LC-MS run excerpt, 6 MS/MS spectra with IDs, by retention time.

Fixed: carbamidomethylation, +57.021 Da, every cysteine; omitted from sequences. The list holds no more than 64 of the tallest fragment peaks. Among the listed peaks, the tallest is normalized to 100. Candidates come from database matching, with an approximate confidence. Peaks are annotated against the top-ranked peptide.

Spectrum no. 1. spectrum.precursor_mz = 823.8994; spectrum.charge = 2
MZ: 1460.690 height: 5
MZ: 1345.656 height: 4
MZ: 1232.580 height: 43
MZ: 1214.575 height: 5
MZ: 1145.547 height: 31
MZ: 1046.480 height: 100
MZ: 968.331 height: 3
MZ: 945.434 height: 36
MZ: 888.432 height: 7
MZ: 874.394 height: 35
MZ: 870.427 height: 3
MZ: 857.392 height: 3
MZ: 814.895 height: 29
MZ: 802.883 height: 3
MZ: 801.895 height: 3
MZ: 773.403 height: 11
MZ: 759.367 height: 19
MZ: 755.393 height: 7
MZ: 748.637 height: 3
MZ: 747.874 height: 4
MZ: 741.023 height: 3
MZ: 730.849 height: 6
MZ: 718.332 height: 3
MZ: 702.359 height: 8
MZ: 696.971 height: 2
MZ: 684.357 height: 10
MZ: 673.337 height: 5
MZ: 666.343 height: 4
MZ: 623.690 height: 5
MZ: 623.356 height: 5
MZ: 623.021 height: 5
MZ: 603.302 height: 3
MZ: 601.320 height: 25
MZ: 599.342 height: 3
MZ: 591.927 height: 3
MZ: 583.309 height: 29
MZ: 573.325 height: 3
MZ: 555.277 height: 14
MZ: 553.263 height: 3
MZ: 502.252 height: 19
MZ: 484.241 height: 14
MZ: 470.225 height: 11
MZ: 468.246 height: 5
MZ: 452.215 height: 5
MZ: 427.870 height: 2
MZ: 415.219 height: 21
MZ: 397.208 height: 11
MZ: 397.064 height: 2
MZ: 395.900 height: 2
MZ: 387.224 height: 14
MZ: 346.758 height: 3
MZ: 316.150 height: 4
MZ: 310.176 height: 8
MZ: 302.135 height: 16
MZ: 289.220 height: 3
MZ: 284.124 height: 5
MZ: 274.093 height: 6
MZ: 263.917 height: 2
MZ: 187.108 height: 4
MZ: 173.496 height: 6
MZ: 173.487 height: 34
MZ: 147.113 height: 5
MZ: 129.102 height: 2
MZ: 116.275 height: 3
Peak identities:
129.102 y1-H2O
147.113 y1
187.108 b2
284.124 b3-H2O
302.135 b3
310.176 y2
316.150 int SDL
387.224 a4
397.208 y3
415.219 b4
468.246 y4
484.241 b5-H2O
502.252 b5
555.277 y5
573.325 a6
583.309 b6-H2O
601.320 b6
673.337 y13 2+
684.357 b7-H2O
730.849 y14 2+
755.393 b8-H2O
759.367 y7
773.403 b8
814.895 parent-H2O 2+
870.427 b9-H2O
874.394 y8
888.432 b9
1046.480 y10
1145.547 y11
1214.575 y12-H2O
1232.580 y12
1345.656 y13
1460.690 y14
Best hit: VSDLSVTADGFSASYK - very high, 99%
Mods: none; Theoretical neutral mass: 1645.7835 Da; Backbone bonds with an ion: 12 of 15; Measured neutral mass: 1645.784 Da

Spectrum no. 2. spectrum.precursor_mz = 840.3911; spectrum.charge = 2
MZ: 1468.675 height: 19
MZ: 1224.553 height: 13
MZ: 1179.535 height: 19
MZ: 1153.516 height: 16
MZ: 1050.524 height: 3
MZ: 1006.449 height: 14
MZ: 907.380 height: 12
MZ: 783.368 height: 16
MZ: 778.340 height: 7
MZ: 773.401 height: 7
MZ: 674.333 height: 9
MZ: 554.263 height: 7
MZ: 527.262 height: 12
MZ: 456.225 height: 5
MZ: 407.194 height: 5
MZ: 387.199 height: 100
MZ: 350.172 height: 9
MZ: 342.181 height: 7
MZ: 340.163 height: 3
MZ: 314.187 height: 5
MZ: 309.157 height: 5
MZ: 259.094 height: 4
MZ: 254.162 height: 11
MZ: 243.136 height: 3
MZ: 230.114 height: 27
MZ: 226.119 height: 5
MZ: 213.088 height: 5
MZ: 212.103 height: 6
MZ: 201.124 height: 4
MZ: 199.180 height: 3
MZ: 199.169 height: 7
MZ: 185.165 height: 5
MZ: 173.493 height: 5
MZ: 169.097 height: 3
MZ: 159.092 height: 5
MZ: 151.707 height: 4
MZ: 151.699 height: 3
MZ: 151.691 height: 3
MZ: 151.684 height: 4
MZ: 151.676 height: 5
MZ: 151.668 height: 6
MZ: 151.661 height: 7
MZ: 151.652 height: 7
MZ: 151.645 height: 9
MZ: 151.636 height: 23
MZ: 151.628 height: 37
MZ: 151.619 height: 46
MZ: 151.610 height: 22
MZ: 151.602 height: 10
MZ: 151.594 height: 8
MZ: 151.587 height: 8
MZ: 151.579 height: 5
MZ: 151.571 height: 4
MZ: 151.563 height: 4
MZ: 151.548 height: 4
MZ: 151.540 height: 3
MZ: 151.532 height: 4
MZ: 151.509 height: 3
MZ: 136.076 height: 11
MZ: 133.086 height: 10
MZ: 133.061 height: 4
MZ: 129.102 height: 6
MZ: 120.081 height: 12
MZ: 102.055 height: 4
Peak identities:
102.055 immonium E
120.081 immonium F
212.103 b3
309.157 b4
342.181 int PPF
387.199 y3
456.225 b5
527.262 b6
674.333 b7
773.401 b8
778.340 y6
783.368 y13 2+
907.380 y7
1006.449 y8
1153.516 y9
1224.553 y10
1468.675 y12
Best hit: GGPPFAFVEFEDPRD - very high, 99%
Mods: none; Theoretical neutral mass: 1678.7627 Da; Backbone bonds with an ion: 9 of 14; Measured neutral mass: 1678.768 Da

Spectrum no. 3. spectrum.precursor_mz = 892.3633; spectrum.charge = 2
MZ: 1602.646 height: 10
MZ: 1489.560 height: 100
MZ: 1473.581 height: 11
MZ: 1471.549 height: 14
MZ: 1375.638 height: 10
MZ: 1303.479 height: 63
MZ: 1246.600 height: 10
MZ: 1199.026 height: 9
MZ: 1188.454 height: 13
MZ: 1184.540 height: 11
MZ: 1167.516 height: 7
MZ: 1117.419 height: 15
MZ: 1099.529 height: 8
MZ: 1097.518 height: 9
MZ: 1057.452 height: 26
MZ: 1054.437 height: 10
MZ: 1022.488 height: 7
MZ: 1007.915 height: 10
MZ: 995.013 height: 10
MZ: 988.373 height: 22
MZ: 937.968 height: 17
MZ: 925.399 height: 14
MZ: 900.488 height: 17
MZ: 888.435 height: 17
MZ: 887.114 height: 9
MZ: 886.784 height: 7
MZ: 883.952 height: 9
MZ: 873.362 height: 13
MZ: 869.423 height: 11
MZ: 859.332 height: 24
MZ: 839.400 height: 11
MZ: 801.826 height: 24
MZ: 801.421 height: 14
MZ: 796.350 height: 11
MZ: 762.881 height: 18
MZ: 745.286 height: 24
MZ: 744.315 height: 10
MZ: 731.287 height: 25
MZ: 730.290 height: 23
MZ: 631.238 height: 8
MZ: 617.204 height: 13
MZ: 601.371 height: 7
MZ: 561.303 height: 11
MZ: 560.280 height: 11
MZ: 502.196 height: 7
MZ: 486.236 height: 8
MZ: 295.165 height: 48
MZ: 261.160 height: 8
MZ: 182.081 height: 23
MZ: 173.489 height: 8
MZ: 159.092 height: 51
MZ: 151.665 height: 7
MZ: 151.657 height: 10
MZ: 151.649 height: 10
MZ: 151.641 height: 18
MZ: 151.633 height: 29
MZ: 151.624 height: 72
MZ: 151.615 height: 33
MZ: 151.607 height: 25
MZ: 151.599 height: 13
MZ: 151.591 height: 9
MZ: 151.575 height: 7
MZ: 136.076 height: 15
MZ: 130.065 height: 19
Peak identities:
136.076 immonium Y
159.092 immonium W
182.081 y1
295.165 y2
486.236 int ADWI
502.196 int EADW
617.204 b6
730.290 b7
796.350 y6
859.332 b8
925.399 y7
988.373 b9
1054.437 y8
1117.419 b10
1167.516 y9
1188.454 b11
1303.479 b12
1471.549 b13-H2O
1489.560 b13
1602.646 b14
Best hit: GAEDDELEEEADWIY - very high, 99%
Mods: none; Theoretical neutral mass: 1782.7108 Da; Backbone bonds with an ion: 9 of 14; Measured neutral mass: 1782.712 Da

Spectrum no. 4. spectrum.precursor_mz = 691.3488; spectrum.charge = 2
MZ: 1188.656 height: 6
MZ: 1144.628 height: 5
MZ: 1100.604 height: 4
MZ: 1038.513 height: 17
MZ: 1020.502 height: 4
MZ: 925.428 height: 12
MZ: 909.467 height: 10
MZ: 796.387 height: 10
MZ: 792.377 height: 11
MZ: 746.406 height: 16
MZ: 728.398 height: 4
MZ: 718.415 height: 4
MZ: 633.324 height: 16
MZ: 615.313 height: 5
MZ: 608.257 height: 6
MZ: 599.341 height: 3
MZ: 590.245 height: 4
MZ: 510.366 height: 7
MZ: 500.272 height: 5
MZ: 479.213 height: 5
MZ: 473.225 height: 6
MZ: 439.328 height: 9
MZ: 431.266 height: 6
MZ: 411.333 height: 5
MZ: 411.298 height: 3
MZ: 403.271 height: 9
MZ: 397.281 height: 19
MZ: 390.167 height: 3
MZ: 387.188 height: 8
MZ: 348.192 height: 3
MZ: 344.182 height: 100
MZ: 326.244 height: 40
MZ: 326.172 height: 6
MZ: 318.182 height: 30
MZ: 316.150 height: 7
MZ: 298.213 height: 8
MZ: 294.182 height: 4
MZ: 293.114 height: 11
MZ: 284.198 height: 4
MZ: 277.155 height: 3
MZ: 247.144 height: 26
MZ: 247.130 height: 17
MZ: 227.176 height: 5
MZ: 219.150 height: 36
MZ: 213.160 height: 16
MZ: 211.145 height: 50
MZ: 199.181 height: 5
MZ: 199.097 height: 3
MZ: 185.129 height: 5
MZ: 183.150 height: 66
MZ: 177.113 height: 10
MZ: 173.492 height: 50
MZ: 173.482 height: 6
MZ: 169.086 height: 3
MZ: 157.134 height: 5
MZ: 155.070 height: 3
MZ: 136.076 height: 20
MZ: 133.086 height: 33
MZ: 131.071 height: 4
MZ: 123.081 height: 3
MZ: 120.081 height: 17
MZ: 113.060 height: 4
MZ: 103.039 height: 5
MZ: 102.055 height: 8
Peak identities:
102.055 immonium E
120.081 immonium F
136.076 immonium Y
157.134 int AI-CO
183.150 int PI-CO
185.129 int AI
211.145 int PI
219.150 a2
247.130 y2
247.144 b2
277.155 int LY
284.198 int VAI
293.114 int YE
316.150 int ISD
318.182 b3
326.172 y3-H2O
344.182 y3
387.188 int AISD
390.167 int YEP
403.271 a4
431.266 b4
473.225 y4
479.213 int SDLY
615.313 b6-H2O
633.324 b6
718.415 a7
728.398 b7-H2O
746.406 b7
909.467 b8
1020.502 b9-H2O
1038.513 b9
Best hit: FVAISDLYEPID - very high, 99%
Mods: none; Theoretical neutral mass: 1380.6813 Da; Backbone bonds with an ion: 8 of 11; Measured neutral mass: 1380.683 Da

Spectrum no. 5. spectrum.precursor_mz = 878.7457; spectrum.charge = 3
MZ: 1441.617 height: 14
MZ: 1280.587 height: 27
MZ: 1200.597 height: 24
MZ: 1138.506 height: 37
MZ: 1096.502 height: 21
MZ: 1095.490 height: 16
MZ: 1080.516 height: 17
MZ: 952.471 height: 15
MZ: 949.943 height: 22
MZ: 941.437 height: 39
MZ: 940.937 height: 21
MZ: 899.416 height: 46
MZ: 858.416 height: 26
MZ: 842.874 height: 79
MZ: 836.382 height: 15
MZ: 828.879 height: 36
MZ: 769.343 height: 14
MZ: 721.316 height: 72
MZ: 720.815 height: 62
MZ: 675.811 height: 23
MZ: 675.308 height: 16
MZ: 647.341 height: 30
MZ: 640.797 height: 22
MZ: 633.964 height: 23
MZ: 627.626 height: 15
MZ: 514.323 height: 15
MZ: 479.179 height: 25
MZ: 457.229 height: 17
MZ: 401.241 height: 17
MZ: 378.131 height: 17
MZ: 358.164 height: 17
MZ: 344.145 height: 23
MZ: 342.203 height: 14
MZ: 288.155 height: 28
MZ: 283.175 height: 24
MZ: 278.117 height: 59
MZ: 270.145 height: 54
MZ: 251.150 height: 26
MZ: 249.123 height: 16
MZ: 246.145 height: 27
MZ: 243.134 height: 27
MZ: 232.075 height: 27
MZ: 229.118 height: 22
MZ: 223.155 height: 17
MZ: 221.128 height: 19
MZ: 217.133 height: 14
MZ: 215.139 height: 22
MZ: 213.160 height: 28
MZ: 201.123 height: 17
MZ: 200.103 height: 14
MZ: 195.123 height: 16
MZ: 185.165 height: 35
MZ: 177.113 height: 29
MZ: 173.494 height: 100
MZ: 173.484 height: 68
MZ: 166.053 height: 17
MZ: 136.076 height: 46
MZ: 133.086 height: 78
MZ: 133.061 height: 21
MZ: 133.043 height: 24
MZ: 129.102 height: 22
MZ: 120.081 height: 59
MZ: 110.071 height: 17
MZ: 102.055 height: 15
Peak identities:
102.055 immonium E
110.071 immonium H
120.081 immonium F
133.043 immonium C(cam)
133.061 y1
136.076 immonium Y
223.155 a2
229.118 y2-NH3
246.145 y2
251.150 b2
342.203 y3-NH3
344.145 int DDL
378.131 int FDD
457.229 y4-NH3
479.179 int TFDD
640.797 b11 2+
720.815 b12 2+
721.316 b12 2+ M+1
769.343 b13 2+
842.874 b14 2+
899.416 b15 2+
940.937 b16-H2O 2+
941.437 b16-H2O 2+ M+1
949.943 b16 2+
1080.516 b9
1138.506 b19 2+
1280.587 b11
Best hit: HLAEYTHVEAECPFLTFDDLLN - very high, 99%
Mods: only the fixed ones; Theoretical neutral mass: 2633.2108 Da; Backbone bonds with an ion: 11 of 21; Measured neutral mass: 2633.215 Da

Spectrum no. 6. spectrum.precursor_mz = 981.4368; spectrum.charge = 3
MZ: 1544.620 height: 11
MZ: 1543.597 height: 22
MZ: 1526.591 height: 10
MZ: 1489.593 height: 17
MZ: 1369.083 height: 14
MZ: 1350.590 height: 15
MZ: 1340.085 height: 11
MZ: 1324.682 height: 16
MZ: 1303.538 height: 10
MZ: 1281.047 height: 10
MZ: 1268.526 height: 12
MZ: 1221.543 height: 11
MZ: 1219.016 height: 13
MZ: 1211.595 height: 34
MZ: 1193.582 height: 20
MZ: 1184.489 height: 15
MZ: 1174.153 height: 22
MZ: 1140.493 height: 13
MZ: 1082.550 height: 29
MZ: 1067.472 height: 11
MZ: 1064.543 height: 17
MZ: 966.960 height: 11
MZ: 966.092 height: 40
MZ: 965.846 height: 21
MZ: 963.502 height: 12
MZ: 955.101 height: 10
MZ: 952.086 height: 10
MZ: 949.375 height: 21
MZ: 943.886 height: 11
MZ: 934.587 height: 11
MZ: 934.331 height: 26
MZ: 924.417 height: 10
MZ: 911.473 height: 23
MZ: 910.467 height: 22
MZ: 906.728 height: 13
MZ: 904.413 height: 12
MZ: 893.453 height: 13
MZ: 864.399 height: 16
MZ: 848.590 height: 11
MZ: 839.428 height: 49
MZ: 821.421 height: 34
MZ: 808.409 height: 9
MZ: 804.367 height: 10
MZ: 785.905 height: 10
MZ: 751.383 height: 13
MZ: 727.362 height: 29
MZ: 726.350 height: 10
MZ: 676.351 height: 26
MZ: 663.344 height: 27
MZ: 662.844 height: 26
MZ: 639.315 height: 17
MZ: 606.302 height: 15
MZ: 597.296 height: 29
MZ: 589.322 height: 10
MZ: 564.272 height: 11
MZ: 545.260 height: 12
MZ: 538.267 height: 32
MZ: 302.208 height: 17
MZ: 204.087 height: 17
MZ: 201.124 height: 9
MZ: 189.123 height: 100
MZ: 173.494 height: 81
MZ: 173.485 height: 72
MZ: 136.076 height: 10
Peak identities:
136.076 immonium Y
189.123 y2
302.208 y3
538.267 b5
639.315 b6
726.350 b7
751.383 y8
821.421 b8-H2O
839.428 b8
910.467 b9
911.473 b9 M+1
963.502 b10-H2O
1064.543 b11-H2O
1082.550 b11
1193.582 b12-H2O
1211.595 b12
1324.682 b13
1489.593 y14
Best hit: FAGYVTSIAATELEDDDDDYSSSTSLLG - high, 90%
Mods: none; Theoretical neutral mass: 2941.2877 Da; Backbone bonds with an ion: 12 of 27; Measured neutral mass: 2941.289 Da

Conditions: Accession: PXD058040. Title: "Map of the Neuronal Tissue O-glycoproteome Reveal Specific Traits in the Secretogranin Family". The specimen is from Homo sapiens. The study maps GalNAc-type O-glycosylation and glycosaminoglycan (GAG) attachment sites on neuronal proteins. These runs analyse GAG-glycopeptides from the secretome of wild-type SH-SY5Y neuroblastoma cells, used to identify GAG attachment sites, for example on Chromogranin A. Recorded for this sample: strain: SH-SY5Y; material: conditioned culture medium (secretome); genotype: wild type; medium: serum-free RPMI. Protease for the digest: trypsin. Instrument = Orbitrap Fusion; fragmentation = HCD.